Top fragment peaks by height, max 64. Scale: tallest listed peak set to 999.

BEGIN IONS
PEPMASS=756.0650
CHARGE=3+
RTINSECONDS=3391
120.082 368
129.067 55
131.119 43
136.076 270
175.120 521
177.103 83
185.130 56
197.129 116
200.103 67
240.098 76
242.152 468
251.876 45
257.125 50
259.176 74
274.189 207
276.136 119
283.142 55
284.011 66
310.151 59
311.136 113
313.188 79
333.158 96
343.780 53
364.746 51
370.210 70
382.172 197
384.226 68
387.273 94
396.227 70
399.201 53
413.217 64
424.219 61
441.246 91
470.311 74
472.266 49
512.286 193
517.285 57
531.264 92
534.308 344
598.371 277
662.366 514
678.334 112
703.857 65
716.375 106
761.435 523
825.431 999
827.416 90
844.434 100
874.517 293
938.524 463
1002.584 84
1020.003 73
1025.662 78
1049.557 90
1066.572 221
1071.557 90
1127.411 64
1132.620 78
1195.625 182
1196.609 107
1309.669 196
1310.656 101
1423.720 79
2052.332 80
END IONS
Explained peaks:
mz,ion
175.12,y1
274.19,y2
387.27,y3
534.31,y4
662.37,y5
825.43,y6
413.22,y6(2+)
938.52,y7
1066.57,y8
1195.63,y9
1309.67,y10
129.07,b2
242.15,b3
370.21,b4
441.25,b5
512.29,b6
716.38,b8
844.43,b9
1071.56,b11
470.31,y4-CH4SO
517.29,y4-NH3
598.37,y5-CH4SO
761.44,y6-CH4SO
874.52,y7-CH4SO
1002.58,y8-CH4SO
1049.56,y8-NH3
424.22,b5-NH3
827.42,b9-NH3
1310.66,b13-H2O
1423.72,b14-H2O
185.13,AL internal
200.10,QA internal
276.14,FQ internal
313.19,ALQ internal
333.16,GFQ internal
384.23,ALQA internal
120.08,immonium F
136.08,immonium Y
Matches:
* GALQAAGFQLNEQLYQM[+15.9949]IVR [secure]
Monoisotopic mass: 2265.1576 Da; Precursor mass error: +6.9 ppm; Intensity explained: 80%; Protein: Calpain small subunit 2 (CAPNS2, Q96L46); Protein's organism: Homo sapiens

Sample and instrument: The sample is from Homo sapiens. The digest was prepared with trypsin. Fragmentation was carried out by HCD.